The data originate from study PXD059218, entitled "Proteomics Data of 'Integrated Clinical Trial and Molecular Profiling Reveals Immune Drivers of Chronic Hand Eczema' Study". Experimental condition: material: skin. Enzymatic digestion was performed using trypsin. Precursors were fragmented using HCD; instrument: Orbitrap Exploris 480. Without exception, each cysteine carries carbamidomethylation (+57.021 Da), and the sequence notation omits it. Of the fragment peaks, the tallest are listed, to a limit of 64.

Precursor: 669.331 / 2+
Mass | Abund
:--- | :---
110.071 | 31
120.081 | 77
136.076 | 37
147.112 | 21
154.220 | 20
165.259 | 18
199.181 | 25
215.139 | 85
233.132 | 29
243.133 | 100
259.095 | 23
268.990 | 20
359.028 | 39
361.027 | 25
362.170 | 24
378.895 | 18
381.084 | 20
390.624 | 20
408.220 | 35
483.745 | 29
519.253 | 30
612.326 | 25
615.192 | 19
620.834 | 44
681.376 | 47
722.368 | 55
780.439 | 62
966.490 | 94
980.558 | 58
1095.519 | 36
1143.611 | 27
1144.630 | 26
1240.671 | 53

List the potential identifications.
1. IEEPFWQNFK (prob. 99%)

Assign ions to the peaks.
{"243.133": "b(2)", "966.490": "y(7)", "215.139": "a(2)", "120.081": "F immonium", "722.368": "y(5)", "1095.519": "y(8)", "408.220": "y(3)", "519.253": "y(4)-NH3", "483.745": "y(7) 2+", "147.112": "y(1)"}

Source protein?
Gasdermin-C (GSDMC, Q9BYG8), residues 308 to 317.

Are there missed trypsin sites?
Zero missed sites.

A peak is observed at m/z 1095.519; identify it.
The ion y(8) accounts for m/z 1095.519: the last 8 residues (EPFWQNFK), charge 1+.

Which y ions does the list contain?
y1, y3, y5, y7 and y8.